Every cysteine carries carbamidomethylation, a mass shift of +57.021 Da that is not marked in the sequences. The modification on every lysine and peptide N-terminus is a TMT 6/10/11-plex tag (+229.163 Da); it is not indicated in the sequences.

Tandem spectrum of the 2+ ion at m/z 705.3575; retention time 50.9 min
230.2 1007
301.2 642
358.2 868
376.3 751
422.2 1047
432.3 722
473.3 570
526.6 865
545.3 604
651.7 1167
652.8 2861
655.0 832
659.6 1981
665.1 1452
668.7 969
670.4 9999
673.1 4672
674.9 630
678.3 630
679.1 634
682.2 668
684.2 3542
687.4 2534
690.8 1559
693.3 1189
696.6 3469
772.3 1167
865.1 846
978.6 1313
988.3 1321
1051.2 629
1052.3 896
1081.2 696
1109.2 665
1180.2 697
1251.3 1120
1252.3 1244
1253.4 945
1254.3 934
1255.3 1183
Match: AMLNISESCR (0.99)
Modified residues: only the fixed ones; Formula: C54[13C]4H101N16[15N]O19S2; Calculated monoisotopic mass: 1408.7006 Da; Explained intensity: 22%; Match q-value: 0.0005; Protein match: Intermembrane lipid transfer protein VPS13B (VPS13B, Q7Z7G8); Location: 1038-1047; Neutral mass: 1408.700 Da; Residues the ladder does not order: S6-E7, S8-R10
Explained peaks: b1 at 301.2; y6++ at 376.3; y3 at 422.2; b2 at 432.3; b3 at 545.3; b4 at 659.6; prec-H2O++ at 696.6; b5 at 772.3; y8 at 978.6; b7 at 988.3

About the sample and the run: Species sampled: Homo sapiens. The sample: run type: fraction series; material: hiPSC-derived pancreatic endocrine cells and adult pancreatic islets (mixed in TMT pool); extract: basic pH reversed-phase peptide fraction. Peptides were produced with trypsin as the protease. Mass spectrometer Orbitrap Fusion, fragmentation CID. The fragment scans are low resolution (about ±0.5 m/z).